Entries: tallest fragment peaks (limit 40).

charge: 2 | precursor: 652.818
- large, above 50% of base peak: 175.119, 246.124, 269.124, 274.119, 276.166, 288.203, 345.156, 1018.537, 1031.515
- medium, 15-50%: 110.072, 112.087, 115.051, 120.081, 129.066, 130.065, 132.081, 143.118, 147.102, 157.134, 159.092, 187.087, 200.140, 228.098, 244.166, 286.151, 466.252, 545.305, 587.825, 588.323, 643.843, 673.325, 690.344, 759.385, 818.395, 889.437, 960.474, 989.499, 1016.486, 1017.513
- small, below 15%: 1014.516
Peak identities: y1 +R (175.119) | y2 +T (276.166) | y6 (690.344) | y7 +Q (818.395) | y8 +A (889.437) | y9 +A (960.474) | y10 +A (1031.515) | b2 +SW (274.119) | b3 +A (345.156) | a2 (246.124) | R-NH3 immonium (112.087) | W immonium (159.092)
First choice: SWAAAQGLEDTR - 99%
Mods: none
Molecular formula: C55H85N17O20
Monoisotopic mass: 1303.6157 Da
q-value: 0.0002
Source protein: AAA+ ATPase domain-containing protein (CHLRE_06g265950v5, A0A2K3DN16)
Measured neutral mass: 1303.621 Da

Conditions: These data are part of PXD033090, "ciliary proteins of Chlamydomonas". The sample was obtained from Chlamydomonas reinhardtii. Sample conditions: strain: 21gr (CC-1690, mt+); genotype: wild type; material: cilia. The digest was prepared with trypsin. Measured on Q Exactive HF (HCD).